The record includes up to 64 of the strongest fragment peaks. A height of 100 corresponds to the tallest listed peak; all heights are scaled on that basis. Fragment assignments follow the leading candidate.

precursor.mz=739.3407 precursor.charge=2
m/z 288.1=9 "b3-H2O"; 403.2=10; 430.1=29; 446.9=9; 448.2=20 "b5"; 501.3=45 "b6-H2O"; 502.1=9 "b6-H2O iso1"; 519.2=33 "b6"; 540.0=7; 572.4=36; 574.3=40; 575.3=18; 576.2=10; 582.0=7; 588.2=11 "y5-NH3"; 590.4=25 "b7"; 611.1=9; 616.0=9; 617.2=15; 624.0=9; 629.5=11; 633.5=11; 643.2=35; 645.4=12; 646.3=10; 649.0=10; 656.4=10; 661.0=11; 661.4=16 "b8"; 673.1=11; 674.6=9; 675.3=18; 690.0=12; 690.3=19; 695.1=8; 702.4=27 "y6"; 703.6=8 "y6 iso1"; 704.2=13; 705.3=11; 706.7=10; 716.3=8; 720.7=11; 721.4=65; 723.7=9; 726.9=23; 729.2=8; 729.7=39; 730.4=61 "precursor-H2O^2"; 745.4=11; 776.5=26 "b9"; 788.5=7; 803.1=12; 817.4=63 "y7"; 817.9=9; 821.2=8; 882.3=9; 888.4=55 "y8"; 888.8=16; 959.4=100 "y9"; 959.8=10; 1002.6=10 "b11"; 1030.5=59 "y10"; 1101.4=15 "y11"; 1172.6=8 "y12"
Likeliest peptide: FGTAAAAADPEEEAK
Certainty: secure, 99%
Elemental formula: C63H96N16O25
Precursor error: -4.3 ppm
Matched intensity: 47%
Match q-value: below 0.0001
Observed mass: 1476.667 Da
Order taken from the database: F1-T3, P10-E11, E12-K15

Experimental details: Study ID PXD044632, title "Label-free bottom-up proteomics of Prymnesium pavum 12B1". Taxonomy: Prymnesium parvum. The sample: strain: 12B1; material: lyophilized cell pellet; extract: tryptic peptides (urea/SDS lysate). Protein digestion was performed with trypsin. Instrument = Orbitrap Fusion; fragmentation = CID. Fragment tolerance: 0.5 m/z.